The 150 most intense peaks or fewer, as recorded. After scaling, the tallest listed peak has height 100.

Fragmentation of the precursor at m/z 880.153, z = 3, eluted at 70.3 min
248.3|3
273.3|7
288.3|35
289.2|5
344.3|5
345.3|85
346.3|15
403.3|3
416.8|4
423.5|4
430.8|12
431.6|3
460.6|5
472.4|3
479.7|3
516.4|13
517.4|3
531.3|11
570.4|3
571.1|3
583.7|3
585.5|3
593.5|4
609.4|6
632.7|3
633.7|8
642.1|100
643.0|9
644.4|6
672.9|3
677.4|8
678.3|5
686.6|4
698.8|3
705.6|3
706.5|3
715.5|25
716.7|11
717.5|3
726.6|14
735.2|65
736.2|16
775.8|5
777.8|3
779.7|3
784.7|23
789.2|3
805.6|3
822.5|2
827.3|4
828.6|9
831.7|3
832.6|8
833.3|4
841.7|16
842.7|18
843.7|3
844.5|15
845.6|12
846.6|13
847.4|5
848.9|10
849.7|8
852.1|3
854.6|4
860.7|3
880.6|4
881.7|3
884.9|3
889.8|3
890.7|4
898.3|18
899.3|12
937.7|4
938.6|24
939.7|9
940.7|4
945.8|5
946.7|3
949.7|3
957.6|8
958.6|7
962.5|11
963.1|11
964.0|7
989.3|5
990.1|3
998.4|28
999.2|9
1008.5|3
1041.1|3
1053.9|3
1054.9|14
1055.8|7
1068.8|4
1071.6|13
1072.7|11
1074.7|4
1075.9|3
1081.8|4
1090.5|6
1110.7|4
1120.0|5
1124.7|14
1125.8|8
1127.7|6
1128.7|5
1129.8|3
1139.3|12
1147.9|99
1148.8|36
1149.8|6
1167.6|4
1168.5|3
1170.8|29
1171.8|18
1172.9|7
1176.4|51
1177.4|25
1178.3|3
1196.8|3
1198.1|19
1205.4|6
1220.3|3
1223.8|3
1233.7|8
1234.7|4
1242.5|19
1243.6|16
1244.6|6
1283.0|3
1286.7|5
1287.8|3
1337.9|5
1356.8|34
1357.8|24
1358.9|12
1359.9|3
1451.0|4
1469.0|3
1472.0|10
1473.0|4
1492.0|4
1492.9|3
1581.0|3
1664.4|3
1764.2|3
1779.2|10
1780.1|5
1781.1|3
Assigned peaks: 288.3 y2 +LR; 403.3 y3 +D; 531.3 y5 +AG; 644.4 y6 +I; 715.5 y7 +A; 844.5 y8 +E; 1071.6 y10 +NL; 1170.8 y11 +V; 1356.8 y13 +AD; 1472.0 y14 +D; 1068.8 y18 2+; 1147.9 y20 2+ +GT; 345.3 b1 +[TMT6plex]-N[Deamidated]; 860.7 b4 +GTK[TMT6plex]; 430.8 b4 2+; 642.1 b8 2+; 1469.0 b10 +AD; 735.2 b10 2+; 784.7 b11 2+ +V; 898.3 b13 2+ +NL; 962.5 b14 2+ +E; 998.4 b15 2+ +A; 1054.9 b16 2+ +I; 1176.4 b19 2+ +AGD; 842.7 b4-H2O; 841.7 y16 2+ or b12 2+; 716.7 y7 isotope; 843.7 b4-H2O isotope; 1072.7 y10 isotope; 1171.8 y11 isotope; 1357.8 y13 isotope; 1473.0 y14 isotope
Leading candidate: [TMT6plex]-N[Deamidated]GTK[TMT6plex]PPLDADVNLEAIAGDLR (95%)
Elemental formula: C109[13C]8H194N28[15N]2O38; Monoisotopic mass: 2637.4379 Da; Matched intensity: 52%; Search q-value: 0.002; Protein match: Nuclear valosin-containing protein-like (NVL, O15381); Species: Homo sapiens; Neutral mass: 2637.437 Da; Stretches of unproven order: G2-T3, P5-L7, A9-D10, N12-L13, A17-G18, L20-R21

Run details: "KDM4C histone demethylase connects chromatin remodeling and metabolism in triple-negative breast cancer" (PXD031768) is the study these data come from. Sample source (organism): Homo sapiens. Conditions of this sample: extract: KDM4C chromatin immunoprecipitation (RIME). The protease used was trypsin. Instrument: LTQ Orbitrap Velos; fragmentation: CID. Low-resolution MS/MS; allow 0.5 m/z on fragment masses.